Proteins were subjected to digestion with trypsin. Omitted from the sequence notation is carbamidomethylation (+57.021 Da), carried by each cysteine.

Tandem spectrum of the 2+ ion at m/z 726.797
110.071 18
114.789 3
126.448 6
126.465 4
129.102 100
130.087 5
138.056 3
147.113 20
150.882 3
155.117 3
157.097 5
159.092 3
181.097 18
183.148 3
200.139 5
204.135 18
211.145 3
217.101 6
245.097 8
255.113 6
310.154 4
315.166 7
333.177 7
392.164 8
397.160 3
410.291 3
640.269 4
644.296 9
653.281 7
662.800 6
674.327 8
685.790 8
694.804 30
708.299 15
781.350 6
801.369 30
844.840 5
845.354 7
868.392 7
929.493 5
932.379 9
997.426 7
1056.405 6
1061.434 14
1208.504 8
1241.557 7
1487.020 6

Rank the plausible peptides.
#1 M[Oxidation]PFESHGNGM[Oxidation]EGK - very high

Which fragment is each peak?
110.071 (immonium H) | 129.102 (y1-H2O) | 130.087 (y1-NH3) | 147.113 (y1) | 181.097 (b2-CH4SO) | 204.135 (y2) | 217.101 (a2) | 245.097 (b2) | 315.166 (y3-H2O) | 333.177 (y3) | 392.164 (b3) | 644.296 (y7-CH4SO) | 653.281 (y12++) | 694.804 (parent-CH4SO++) | 708.299 (y7) | 845.354 (y8) | 868.392 (y9-CH4SO) | 1061.434 (y10) | 1208.504 (y11) | 1241.557 (y12-CH4SO)

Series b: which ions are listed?
b2 and b3.

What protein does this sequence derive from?
UBC core domain-containing protein (SMACR_04345, A0A8S9A0L8), residues 256 to 268.